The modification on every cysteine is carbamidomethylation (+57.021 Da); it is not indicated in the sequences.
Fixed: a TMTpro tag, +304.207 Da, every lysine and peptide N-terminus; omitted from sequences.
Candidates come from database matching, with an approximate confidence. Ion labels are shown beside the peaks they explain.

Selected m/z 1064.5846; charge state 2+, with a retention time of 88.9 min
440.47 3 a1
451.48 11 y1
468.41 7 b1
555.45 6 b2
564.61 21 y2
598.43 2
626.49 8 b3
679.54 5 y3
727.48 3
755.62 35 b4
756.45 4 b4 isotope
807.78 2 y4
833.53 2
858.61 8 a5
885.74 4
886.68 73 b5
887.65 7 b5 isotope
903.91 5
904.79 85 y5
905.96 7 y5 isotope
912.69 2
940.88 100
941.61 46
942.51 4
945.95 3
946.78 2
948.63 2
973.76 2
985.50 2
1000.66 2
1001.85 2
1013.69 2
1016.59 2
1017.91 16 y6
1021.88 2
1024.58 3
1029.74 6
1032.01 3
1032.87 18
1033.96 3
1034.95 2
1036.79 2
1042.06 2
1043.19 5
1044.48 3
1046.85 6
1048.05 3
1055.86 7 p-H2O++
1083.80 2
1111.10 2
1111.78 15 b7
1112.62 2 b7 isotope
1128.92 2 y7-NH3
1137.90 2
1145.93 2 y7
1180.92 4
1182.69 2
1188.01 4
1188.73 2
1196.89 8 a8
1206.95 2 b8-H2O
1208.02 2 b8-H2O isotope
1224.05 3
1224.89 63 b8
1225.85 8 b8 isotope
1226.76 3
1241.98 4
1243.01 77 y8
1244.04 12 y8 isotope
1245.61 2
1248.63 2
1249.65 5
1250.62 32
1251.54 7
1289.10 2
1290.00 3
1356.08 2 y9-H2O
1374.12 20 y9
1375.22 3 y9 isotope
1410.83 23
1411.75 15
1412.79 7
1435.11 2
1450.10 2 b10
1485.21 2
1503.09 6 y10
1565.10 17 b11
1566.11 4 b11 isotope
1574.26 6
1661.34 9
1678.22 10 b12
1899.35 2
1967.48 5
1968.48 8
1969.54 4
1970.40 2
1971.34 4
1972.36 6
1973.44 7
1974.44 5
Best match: YSAEMPQLPQDLK [99%]
PTMs: only the fixed ones; Calculated mass: 2127.1531 Da; Mass error: +0.7 ppm; Bonds covered: 12 of 12; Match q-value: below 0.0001; Taxon: Homo sapiens; Measured neutral mass: 2127.155 Da; Order not shown by the fragments: none

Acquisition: organism=Homo sapiens. Sample details: strain: Ramos; material: cells. The proteins had been digested by trypsin. Frag. method: CID. The fragment scans are low resolution (about ±0.5 m/z).